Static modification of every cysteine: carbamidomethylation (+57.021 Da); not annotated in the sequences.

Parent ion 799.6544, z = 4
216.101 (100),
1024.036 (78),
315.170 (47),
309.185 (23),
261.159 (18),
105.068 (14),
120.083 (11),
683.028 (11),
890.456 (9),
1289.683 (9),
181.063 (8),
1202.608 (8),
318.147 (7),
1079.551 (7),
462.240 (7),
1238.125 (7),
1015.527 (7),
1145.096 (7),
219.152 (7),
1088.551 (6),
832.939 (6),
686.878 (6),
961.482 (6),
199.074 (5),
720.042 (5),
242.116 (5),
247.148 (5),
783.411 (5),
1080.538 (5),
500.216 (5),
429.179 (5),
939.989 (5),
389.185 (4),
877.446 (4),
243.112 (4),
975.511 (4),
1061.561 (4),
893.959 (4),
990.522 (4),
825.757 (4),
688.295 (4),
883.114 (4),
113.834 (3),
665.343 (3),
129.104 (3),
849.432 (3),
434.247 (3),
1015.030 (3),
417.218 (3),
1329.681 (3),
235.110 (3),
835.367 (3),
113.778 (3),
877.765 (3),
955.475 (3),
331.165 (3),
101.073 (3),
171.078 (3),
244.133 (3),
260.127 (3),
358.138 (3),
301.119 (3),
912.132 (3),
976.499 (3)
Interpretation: SQVFSTAADNQPAVDVHVLQGERPMAADNK
Chance of being right: 0.99
Competing matches: nothing close
PTMs: none | Formula: C135H215N41O47S | Monoisotopic mass: 3194.5415 Da | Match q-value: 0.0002 | Observed mass: 3194.588 Da | Residues the ladder does not order: S1-Q2, N10-Q11, H17-V18, L19-D28, N29-K30
Marked peaks:
y(2)	261.159
y(12)	1329.681
y(12)++	665.343
y(14)++	783.411
y(15)++	832.939
y(16)++	890.456
y(17)++	939.989
y(18)++	975.511
y(19)++	1024.036
y(19)+++	683.028
y(21)++	1145.096
y(22)++	1202.608
y(23)++	1238.125
y(23)+++	825.757
y(24)+++	849.432
y(25)+++	883.114
y(26)+++	912.132
b(2)	216.101
b(3)	315.170
b(4)	462.240
y(1)-H2O	129.104
y(2)-NH3	244.133
y(19)-H2O++	1015.030
y(19)-NH3++	1015.527
y(20)-NH3++	1079.551
b(2)-NH3	199.074
a(4)	434.247
int. VF-CO	219.152
int. FS	235.110
int. STA-H2O	242.116
int. NQ	243.112
int. VF	247.148
int. STA	260.127
int. ADN	301.119
int. STAA	331.165
int. ADNQ	429.179
Imm-Q	101.073
Imm-F	120.083

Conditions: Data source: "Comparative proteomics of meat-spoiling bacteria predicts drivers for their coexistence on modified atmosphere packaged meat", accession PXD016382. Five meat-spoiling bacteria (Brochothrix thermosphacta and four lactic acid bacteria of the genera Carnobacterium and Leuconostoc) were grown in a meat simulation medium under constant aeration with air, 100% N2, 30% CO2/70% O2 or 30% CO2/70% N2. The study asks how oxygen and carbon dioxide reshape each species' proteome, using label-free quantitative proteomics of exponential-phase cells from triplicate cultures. Recorded for this sample: material: bacterial cells; medium: meat simulation medium; time: exponential growth phase. enzyme=trypsin. Instrument and fragmentation method: Q Exactive HF-X, HCD.